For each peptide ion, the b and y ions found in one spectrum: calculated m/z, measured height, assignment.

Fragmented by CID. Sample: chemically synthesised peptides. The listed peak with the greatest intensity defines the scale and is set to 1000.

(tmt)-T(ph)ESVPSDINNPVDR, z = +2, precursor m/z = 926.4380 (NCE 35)
411.184	60 (b1)
486.267	70 (y4)
540.227	60 (b2)
600.310	70 (y5)
627.259	40 (b3)
714.353	50 (y6)
726.327	170 (b4)
827.437	430 (y7)
910.412	10 (b6)
942.464	30 (y8)
1025.439	200 (b7)
1029.496	20 (y9)
1126.549	1000 (y10)
1138.523	30 (b8)
1225.617	100 (y11)
1252.566	20 (b9)
1312.649	130 (y12)
1366.609	50 (b10)
1441.692	100 (y13)
1562.730	20 (b12)
1677.757	100 (b13)

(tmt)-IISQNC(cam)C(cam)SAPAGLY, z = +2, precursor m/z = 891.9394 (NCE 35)
343.254	30 (b1)
352.187	20 (y3)
456.338	100 (b2)
520.277	560 (y5)
543.370	20 (b3)
591.314	50 (y6)
671.429	50 (b4)
678.346	20 (y7)
785.472	60 (b5)
838.376	60 (y8)
945.503	40 (b6)
998.407	30 (y9)
1105.533	70 (b7)
1112.450	30 (y10)
1192.565	80 (b8)
1263.602	1000 (b9)
1327.541	50 (y12)
1431.692	70 (b11)

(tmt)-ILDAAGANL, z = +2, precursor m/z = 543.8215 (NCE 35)
246.145	374 (y2)
317.182	36 (y3)
343.254	96 (b1)
374.203	120 (y4)
445.241	84 (y5)
456.338	157 (b2)
516.278	193 (y6)
571.365	60 (b3)
631.305	24 (y7)
642.402	193 (b4)
713.440	626 (b5)
744.389	24 (y8)
770.461	349 (b6)
841.498	1000 (b7)
955.541	108 (b8)

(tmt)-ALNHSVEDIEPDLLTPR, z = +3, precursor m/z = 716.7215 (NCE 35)
272.172	38 (y2)
373.219	90 (y3)
414.291	13 (b2)
528.334	115 (b3)
599.388	205 (y5)
665.393	90 (b4)
752.425	26 (b5)
775.388	141 (b12(2+))
811.467	1000 (y7)
831.930	51 (b13(2+))
851.494	38 (b6)
888.472	167 (b14(2+))
938.996	38 (b15(2+))
940.510	474 (y8)
980.536	13 (b7)
1053.594	141 (y9)
1095.563	13 (b8)
1168.621	115 (y10)
1208.647	26 (b9)
1297.663	115 (y11)
1337.690	38 (b10)
1396.732	38 (y12)

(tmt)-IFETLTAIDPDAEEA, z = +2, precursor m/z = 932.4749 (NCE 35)
631.257	90 (y6)
720.413	10 (b4)
746.284	880 (y7)
833.497	60 (b5)
859.368	80 (y8)
1005.582	90 (b7)
1031.453	40 (y10)
1118.666	1000 (b8)
1233.693	120 (b9)

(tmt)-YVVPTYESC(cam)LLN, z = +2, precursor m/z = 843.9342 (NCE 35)
359.229	58 (y3)
393.234	38 (b1)
492.302	173 (b2)
519.260	19 (y4)
591.370	1000 (b3)
606.292	77 (y5)
735.334	96 (y6)
789.471	115 (b5)
898.398	38 (y7)
952.534	173 (b6)
1081.577	192 (b7)
1096.498	615 (y9)
1168.609	58 (b8)
1195.566	77 (y10)
1294.635	19 (y11)
1328.639	96 (b9)
1441.724	154 (b10)

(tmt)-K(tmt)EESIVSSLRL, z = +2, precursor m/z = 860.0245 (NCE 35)
288.203	20 (y2)
401.287	40 (y3)
488.319	60 (y4)
523.318	210 (b5(2+))
572.853	250 (b6(2+))
575.351	150 (y5)
587.428	320 (b1)
616.369	210 (b7(2+))
659.885	270 (b8(2+))
674.420	140 (y6)
716.471	660 (b2)
787.504	120 (y7)
794.477	1000 (b10(2+))
845.513	570 (b3)
874.536	540 (y8)
932.545	150 (b4)
1003.578	450 (y9)
1045.629	240 (b5)
1132.621	390 (y10)
1144.698	310 (b6)
1231.730	120 (b7)
1318.762	60 (b8)
1431.846	80 (b9)

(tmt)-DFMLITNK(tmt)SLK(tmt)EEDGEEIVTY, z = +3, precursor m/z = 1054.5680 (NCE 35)
345.197	71 (b1)
492.266	36 (b2)
623.306	71 (b3)
711.415	107 (b8(2+))
736.390	107 (b4)
753.367	36 (y6)
754.931	36 (b9(2+))
810.388	36 (y7)
811.473	71 (b10(2+))
849.474	143 (b5)
950.522	71 (b6)
990.102	107 (b11(2+))
1106.591	36 (y15(2+))
1119.145	143 (b13(2+))
1157.115	107 (y16(2+))
1176.658	1000 (b14(2+))
1205.169	36 (b15(2+))
1213.657	71 (y17(2+))
1270.199	143 (y18(2+))
1334.211	321 (b17(2+))
1335.719	71 (y19(2+))
1390.753	250 (b18(2+))
1409.253	143 (y20(2+))
1440.288	179 (b19(2+))

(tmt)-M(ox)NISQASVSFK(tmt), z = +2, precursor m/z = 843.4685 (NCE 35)
376.276	380 (y1)
377.206	183 (b1)
491.249	127 (b2)
523.344	352 (y2)
541.806	70 (y8(2+))
604.333	296 (b3)
610.376	986 (y3)
691.365	127 (b4)
709.445	310 (y4)
796.477	591 (y5)
819.423	268 (b5)
867.514	479 (y6)
890.460	268 (b6)
977.492	183 (b7)
995.572	366 (y7)
1076.561	268 (b8)
1082.604	1000 (y8)
1163.593	99 (b9)
1195.688	141 (y9)
1309.731	296 (y10)
1310.661	268 (b10)

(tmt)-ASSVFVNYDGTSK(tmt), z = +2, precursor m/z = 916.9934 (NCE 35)
301.207	60 (b1)
376.276	70 (y1)
388.239	70 (b2)
463.308	80 (y2)
475.271	190 (b3)
564.355	30 (y3)
574.340	280 (b4)
621.377	1000 (y4)
721.408	360 (b5)
723.377	80 (y11(2+))
736.404	140 (y5)
820.477	250 (b6)
899.467	240 (y6)
934.520	110 (b7)
1013.510	260 (y7)
1097.583	60 (b8)
1112.578	120 (y8)
1212.610	360 (b9)
1259.647	150 (y9)
1269.631	10 (b10)
1358.715	20 (y10)
1370.679	10 (b11)
1445.747	20 (y11)
1532.779	20 (y12)

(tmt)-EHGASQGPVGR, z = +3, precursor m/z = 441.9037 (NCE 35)
166.108	20 (y3(2+))
175.119	90 (y1)
214.634	50 (y4(2+))
232.140	90 (y2)
243.145	20 (y5(2+))
248.639	180 (b2(2+))
277.150	470 (b3(2+))
312.669	680 (b4(2+))
331.209	50 (y3)
350.690	100 (y7(2+))
356.185	260 (b5(2+))
359.213	90 (b1)
386.209	120 (y8(2+))
414.720	110 (y9(2+))
420.214	1000 (b6(2+))
428.262	440 (y4)
448.725	120 (b7(2+))
483.249	40 (y10(2+))
485.283	1000 (y5)
496.272	290 (b2)
497.251	110 (b8(2+))
546.785	100 (b9(2+))
553.293	100 (b3)
575.296	110 (b10(2+))
613.342	210 (y6)
624.330	190 (b4)
700.374	270 (y7)
711.362	80 (b5)
771.411	20 (y8)
828.432	30 (y9)
839.421	20 (b6)
896.442	30 (b7)

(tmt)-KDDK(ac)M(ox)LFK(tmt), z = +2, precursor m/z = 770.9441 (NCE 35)
376.276	440 (y1)
453.234	30 (b5(2+))
473.292	710 (b2)
477.288	20 (y5(2+))
509.776	10 (b6(2+))
523.344	220 (y2)
534.802	30 (y6(2+))
583.310	30 (b7(2+))
588.319	1000 (b3)
636.428	160 (y3)
758.425	110 (b4)
783.464	40 (y4)
905.460	110 (b5)
953.569	540 (y5)
1018.544	90 (b6)
1068.596	410 (y6)
1165.612	230 (b7)
1183.623	50 (y7)

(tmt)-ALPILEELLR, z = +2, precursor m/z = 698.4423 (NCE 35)
301.207	310 (b1)
386.732	100 (y6(2+))
401.287	130 (y3)
414.291	400 (b2)
511.344	10 (b3)
530.330	230 (y4)
548.342	10 (y9(2+))
624.428	190 (b4)
659.372	30 (y5)
737.512	150 (b5)
772.456	60 (y6)
866.555	240 (b6)
885.540	40 (y7)
982.593	1000 (y8)
995.597	260 (b7)
1095.677	220 (y9)
1108.682	150 (b8)
1221.766	110 (b9)

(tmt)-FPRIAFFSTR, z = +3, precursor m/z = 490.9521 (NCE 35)
175.119	90 (y1)
276.167	20 (y2)
315.700	230 (b3(2+))
329.171	20 (y5(2+))
363.199	130 (y3)
364.690	40 (y6(2+))
372.242	30 (b4(2+))
377.239	210 (b1)
407.760	50 (b5(2+))
474.291	20 (b2)
481.295	140 (b6(2+))
510.267	230 (y4)
547.809	140 (y9(2+))
554.829	110 (b7(2+))
598.345	260 (b8(2+))
630.393	30 (b3)
648.869	360 (b9(2+))
657.336	1000 (y5)
728.373	180 (y6)
841.457	130 (y7)